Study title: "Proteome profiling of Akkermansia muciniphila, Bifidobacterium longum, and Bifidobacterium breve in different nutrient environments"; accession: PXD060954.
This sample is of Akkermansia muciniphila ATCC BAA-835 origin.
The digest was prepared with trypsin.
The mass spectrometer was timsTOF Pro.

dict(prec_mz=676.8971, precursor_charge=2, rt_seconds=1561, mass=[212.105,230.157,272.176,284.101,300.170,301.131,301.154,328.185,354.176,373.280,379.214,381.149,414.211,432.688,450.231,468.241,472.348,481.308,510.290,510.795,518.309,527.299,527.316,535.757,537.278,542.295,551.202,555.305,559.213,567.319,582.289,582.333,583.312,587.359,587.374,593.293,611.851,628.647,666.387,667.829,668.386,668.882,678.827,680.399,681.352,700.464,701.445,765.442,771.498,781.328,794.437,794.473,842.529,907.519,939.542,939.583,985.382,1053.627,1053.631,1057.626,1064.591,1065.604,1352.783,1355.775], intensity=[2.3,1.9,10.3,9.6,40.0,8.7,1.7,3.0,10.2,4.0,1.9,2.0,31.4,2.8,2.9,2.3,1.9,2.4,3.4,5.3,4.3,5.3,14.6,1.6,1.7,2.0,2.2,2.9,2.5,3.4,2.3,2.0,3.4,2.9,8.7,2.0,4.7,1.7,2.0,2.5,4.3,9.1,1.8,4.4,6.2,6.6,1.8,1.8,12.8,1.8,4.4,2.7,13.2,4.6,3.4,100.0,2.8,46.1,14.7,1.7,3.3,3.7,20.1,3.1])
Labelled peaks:
y3 373.28
y4 472.35
y5 587.37
y6 700.46
y7 771.50
y8 842.53
y9 939.58
y10 1053.63
y10²⁺ 527.32
b2 300.17
b3 414.21
y10-H2O²⁺ 518.31
y11-NH3²⁺ 611.85
a2 272.18
parent-NH3²⁺ 668.39
parent 1352.78
internal-WN 301.13
internal-LDV 328.19
internal-NPAA 354.18
internal-PAALD 468.24
Best candidate: LWNPAALDVLLK - 99%
Error: -5.0 ppm | Matched intensity: 64% | Bond coverage: 8 of 11 | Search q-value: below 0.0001 | Source protein: Zinc metalloprotease (Amuc_1558, B2ULJ2) | Taxon: Akkermansia muciniphila | Stretches of unproven order: L1-W2, L10-K12